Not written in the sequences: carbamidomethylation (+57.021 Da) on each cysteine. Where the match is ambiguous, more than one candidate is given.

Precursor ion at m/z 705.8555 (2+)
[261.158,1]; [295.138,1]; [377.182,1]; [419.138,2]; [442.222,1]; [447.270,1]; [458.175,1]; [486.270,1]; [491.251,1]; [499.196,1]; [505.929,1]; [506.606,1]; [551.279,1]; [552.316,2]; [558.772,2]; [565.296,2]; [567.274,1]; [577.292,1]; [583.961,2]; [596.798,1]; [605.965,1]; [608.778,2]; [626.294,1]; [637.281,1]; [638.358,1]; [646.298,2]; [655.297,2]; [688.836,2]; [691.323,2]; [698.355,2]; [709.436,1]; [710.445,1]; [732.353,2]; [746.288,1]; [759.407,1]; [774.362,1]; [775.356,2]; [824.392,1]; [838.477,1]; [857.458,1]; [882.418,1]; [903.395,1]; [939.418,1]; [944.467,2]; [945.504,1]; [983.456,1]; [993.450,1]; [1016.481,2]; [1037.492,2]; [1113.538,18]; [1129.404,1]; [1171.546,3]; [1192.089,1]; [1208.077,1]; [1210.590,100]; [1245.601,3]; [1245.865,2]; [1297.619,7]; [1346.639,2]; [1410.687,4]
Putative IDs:
* LSPPLEQCVPDR (confidence 99%)
Mods: only the fixed ones
Calculated monoisotopic mass: 1409.6973 Da
Matched intensity: 63%
Source protein: Prothrombin (F2, P00734)
Precursor neutral mass: 1409.696 Da
Stretches of unproven order: V9-R12
Assignments:
486.270 → y4
565.296 → int(PPLEQ)
596.798 → y10-18(2+)
646.298 → y5
774.362 → y6
903.395 → y7
1016.481 → y8
1113.538 → y9
1210.590 → y10
1297.619 → y11

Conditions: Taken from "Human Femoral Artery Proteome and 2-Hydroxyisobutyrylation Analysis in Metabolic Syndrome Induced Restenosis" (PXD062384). organism=Homo sapiens. The protease here was trypsin. Measured on timsTOF Pro. Processing: isotope clusters collapsed and converted to charge 1; other peaks left as measured.